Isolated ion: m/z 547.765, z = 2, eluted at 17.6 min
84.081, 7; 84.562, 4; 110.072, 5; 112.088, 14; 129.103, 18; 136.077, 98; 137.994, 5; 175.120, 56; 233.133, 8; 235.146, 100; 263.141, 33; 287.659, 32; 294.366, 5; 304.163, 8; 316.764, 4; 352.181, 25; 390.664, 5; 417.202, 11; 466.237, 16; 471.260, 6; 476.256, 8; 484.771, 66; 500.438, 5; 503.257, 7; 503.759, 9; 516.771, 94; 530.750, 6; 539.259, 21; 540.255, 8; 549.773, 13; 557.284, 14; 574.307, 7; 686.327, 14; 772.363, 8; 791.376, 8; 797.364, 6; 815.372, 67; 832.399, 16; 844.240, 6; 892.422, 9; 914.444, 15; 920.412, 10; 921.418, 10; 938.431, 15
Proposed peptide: YVEENRER 0.99
Intensity explained: 64% | Backbone bonds with an ion: 6 of 7 | Observed mass: 1093.515 Da | Residues the ladder does not order: N5-R6
Assignments: 112.088 R-NH3 immonium, 136.077 Y immonium, 175.120 y1, 235.146 a2, 263.141 b2, 287.659 y4^2+, 304.163 y2, 352.181 y5^2+, 466.237 y7^2+, 539.259 precursor-NH3^2+, 557.284 y4-NH3, 574.307 y4, 686.327 y5-NH3, 791.376 b6, 815.372 y6-NH3, 832.399 y6, 892.422 a7, 914.444 y7-NH3, 920.412 b7, 921.418 b7 isotope

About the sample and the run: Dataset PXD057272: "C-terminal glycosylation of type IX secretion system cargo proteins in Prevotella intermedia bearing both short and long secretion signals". The sample was obtained from Prevotella intermedia ATCC 25611 = DSM 20706. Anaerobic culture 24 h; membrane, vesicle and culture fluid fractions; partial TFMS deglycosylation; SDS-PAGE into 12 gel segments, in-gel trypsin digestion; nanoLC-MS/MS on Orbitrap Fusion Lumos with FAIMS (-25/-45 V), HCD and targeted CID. Recorded for this sample: strain: ATCC 25611; medium: brain-heart infusion and tryptic soy broth with hemin, vitamin K and cysteine; time: 24 h growth. Digest: trypsin. The peptides were measured on Orbitrap Fusion Lumos.